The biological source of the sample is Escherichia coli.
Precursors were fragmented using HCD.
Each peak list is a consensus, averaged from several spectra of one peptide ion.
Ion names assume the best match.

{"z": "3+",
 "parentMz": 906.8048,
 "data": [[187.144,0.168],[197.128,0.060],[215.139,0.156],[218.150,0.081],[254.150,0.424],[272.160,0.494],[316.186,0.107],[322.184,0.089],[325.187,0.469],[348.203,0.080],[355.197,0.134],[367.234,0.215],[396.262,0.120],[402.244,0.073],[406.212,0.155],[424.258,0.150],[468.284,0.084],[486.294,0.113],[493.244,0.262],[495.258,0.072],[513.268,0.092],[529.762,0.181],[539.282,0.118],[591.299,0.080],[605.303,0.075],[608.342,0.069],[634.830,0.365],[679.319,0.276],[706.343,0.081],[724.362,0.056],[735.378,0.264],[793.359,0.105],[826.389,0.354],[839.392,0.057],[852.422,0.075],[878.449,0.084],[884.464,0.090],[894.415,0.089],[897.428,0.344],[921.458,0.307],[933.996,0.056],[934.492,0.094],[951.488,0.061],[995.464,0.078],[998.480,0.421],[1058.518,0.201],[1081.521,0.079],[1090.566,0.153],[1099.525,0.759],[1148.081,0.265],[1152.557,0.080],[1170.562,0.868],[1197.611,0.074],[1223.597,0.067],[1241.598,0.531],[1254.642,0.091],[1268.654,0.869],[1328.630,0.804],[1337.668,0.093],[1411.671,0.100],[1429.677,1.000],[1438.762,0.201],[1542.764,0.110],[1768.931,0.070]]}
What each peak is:
y4	402.244
y7	735.378
y8	921.458
y9	1058.518
y9++	529.762
y11	1268.654
y11++	634.830
y13	1438.762
y16++	884.464
y17++	933.996
y20++	1090.566
y21++	1148.081
y22++	1197.611
y23++	1254.642
b3	325.187
b4	424.258
b5	539.282
b7	724.362
b8	852.422
b9	951.488
b13	1337.668
a4	396.262
internal PIH	348.203
internal VGIP	367.234
internal PIHWG	591.299
y17++ 13C	934.492
Rank 1: PLNVN[Deamidated]GQQVETVGIPIHWGFEGVAR [almost certain, 99%]
Mods: deamidation on N5
Chemical formula: C123H188N34O36
Monoisotopic mass: 2717.3925 Da
Cleavages seen: 14 of 24
Taxon: Escherichia coli
Order taken from the database: P1-L2, G6-Q7, E10-V12, P15-I16, G19-E21, G22-R25